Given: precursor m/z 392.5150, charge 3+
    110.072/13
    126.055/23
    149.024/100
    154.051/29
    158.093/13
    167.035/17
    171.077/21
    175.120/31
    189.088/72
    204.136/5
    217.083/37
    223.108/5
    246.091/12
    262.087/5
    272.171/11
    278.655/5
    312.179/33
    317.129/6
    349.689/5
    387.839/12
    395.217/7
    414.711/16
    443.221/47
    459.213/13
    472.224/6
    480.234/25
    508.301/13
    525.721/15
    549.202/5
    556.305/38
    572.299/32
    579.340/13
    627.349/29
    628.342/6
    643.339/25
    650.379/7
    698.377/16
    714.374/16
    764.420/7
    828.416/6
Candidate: SEMNAALM(+15.99)HR 70%; else SEM(+15.99)NAALMHR 30%
Peak assignments under the best match: 175.120 is y1, 312.179 is y2, 459.213 is y3, 572.299 is y4, 643.339 is y5, 714.374 is y6, 828.416 is y7, 414.711 is y7^2, 480.234 is y8^2, 217.083 is b2, 158.093 is y1-NH3, 395.217 is y3-CH4SO, 508.301 is y4-CH4SO, 579.340 is y5-CH4SO, 650.379 is y6-CH4SO, 764.420 is y7-CH4SO, 189.088 is a2, 246.091 is internal MN, 317.129 is internal MNA, 110.072 is imm H

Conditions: The sample is from Homo sapiens. Ions fragmented via HCD.